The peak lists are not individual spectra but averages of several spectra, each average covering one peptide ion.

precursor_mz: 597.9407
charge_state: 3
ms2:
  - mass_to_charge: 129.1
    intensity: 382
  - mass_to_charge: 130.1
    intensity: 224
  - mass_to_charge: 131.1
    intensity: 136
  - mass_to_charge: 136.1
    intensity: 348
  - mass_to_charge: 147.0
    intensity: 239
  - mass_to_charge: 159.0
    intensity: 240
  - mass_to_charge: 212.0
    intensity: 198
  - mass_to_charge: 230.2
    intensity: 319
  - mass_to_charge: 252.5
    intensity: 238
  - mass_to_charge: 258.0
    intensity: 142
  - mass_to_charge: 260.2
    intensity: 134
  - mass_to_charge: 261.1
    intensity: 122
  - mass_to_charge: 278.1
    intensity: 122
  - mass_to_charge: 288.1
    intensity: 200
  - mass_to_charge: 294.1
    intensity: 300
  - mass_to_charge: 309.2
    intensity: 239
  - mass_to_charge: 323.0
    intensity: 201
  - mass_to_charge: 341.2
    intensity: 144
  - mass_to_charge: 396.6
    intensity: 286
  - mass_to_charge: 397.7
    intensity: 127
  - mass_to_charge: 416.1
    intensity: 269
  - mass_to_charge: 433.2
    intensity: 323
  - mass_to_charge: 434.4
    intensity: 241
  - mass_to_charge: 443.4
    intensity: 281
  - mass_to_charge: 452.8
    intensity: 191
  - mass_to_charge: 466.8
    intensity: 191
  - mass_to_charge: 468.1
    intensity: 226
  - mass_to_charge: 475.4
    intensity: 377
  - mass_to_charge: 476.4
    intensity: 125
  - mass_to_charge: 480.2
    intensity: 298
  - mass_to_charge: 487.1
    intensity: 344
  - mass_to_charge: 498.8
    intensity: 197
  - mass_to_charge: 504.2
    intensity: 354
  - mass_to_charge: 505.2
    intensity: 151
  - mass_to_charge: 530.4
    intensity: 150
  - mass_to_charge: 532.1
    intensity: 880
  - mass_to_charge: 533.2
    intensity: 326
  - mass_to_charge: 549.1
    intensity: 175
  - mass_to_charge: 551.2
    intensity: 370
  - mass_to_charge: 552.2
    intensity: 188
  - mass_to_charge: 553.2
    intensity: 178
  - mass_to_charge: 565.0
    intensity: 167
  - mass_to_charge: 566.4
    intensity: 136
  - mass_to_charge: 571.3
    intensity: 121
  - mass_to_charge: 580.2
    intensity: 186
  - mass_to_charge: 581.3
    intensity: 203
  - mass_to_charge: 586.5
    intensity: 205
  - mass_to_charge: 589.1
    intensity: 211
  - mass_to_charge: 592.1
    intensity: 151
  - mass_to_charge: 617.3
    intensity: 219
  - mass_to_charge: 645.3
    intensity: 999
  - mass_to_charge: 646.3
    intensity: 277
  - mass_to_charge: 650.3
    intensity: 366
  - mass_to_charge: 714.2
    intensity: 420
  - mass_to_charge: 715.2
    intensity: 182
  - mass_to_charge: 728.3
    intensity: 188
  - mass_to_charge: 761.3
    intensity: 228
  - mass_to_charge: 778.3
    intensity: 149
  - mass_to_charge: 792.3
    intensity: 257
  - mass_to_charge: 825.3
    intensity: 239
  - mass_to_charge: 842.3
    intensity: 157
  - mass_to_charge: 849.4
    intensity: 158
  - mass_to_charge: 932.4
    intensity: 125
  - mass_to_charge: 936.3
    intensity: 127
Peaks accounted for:
| m/z | ion |
|---|---|
| 147.0 | y1 |
| 294.1 | y2 |
| 212.0 | y3++ |
| 480.2 | y4 |
| 551.2 | y5 |
| 714.2 | y6 |
| 842.3 | y7 |
| 433.2 | b3 |
| 532.1 | b4 |
| 645.3 | b5 |
| 792.3 | b6 |
| 396.6 | b6++ |
| 849.4 | b7 |
| 825.3 | y7-NH3 |
| 932.4 | b8-H2O |
| 466.8 | b8-H2O++ |
| 504.2 | a4 |
| 617.3 | a5 |
| 129.1 | a1 or y1-H2O |
| 416.1 | b3-NH3 or b7-H2O++ |
| 592.1 | prec-H2O+++ |
| 136.1 | Y immonium |
| 533.2 | b4 13C |
| 646.3 | b5 13C |
| 715.2 | y6 13C |
Top hit: REM[+15.9949]VIM[+15.9949]GTQYAGEM[+15.9949]K (very high)
Modifications: oxidation on M3, oxidation on M6 and oxidation on M14; Monoisotopic mass: 1790.8001 Da; Protein: Phosphoenolpyruvate carboxykinase (ATP) (Q9SLZ0); Residues: 314-328; Taxon: Zea mays; Order not fixed by the main ion series: R1-M3

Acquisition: The biological source of the sample is Zea mays. The fragments were produced by HCD. Fragments were measured at unit resolution, so match them within 0.5 m/z.